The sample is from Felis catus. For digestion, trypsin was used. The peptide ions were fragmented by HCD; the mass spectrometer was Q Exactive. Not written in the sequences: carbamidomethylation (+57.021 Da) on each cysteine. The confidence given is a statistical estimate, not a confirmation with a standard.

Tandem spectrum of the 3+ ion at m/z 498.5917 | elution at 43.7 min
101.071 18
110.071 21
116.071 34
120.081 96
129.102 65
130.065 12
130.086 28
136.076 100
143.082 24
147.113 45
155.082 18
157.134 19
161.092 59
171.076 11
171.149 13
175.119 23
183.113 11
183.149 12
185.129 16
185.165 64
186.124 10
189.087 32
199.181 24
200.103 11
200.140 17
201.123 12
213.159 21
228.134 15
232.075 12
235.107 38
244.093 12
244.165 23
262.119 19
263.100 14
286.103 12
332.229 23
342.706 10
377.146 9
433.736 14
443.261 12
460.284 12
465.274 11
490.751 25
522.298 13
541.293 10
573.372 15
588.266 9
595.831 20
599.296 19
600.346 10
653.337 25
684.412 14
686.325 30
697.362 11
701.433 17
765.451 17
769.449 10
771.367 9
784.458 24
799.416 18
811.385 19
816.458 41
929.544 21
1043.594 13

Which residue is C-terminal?
It is lysine (K).

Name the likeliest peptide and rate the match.
TSDFNLDQLQGKK, 99%

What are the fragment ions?
120.081 is imm F | 129.102 is y1-H2O | 161.092 is a2 | 147.113 is y1 | 816.458 is y7 | 189.087 is b2 | 130.086 is y1-NH3 | 653.337 is y11 2+ | 332.229 is y3 | 929.544 is y8 | 595.831 is y10 2+ | 101.071 is imm Q | 701.433 is y6 | 573.372 is y5 | 684.412 is y6-NH3 | 522.298 is y9 2+ | 1043.594 is y9 | 460.284 is y4 | 286.103 is b3-H2O | 443.261 is y4-NH3 | 171.076 is b2-H2O | 465.274 is y8 2+ | 342.706 is y6-NH3 2+ | 377.146 is internal DFN

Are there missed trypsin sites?
1, on the C-terminal side of K12.